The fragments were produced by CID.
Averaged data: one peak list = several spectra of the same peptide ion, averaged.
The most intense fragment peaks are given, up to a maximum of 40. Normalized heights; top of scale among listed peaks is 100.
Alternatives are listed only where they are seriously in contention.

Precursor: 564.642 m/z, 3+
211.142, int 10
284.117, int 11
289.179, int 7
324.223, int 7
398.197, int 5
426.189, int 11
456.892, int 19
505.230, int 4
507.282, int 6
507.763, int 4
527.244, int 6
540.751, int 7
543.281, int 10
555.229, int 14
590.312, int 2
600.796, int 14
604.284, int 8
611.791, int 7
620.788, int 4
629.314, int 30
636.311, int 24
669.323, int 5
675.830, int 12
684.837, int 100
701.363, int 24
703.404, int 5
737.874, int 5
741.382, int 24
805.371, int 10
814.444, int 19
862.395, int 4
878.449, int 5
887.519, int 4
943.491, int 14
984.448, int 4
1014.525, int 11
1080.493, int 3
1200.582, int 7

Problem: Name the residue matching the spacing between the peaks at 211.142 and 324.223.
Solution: Difference 113.081, in line with leucine or isoleucine (L/I) (residue mass 113.084).

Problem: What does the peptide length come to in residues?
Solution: Residue count: 17.

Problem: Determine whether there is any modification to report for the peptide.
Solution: No, there is none to report.

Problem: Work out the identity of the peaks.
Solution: 211.142 = b2, 284.117 = PAD internal, 289.179 = y3, 324.223 = b3, 426.189 = PADAA internal, 456.892 = y14^3, 507.282 = y5, 507.763 = y10^2, 543.281 = y11^2, 555.229 = PADAAE internal, 600.796 = y12^2, 636.311 = y13^2, 675.830 = y14-18^2, 684.837 = y14^2, 701.363 = y7, 737.874 = b15^2, 741.382 = y15^2, 814.444 = y8, 878.449 = b9, 943.491 = y9, 1014.525 = y10, 1200.582 = y12

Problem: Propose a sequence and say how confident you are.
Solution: LPLPADAAELHGFAAAK, very high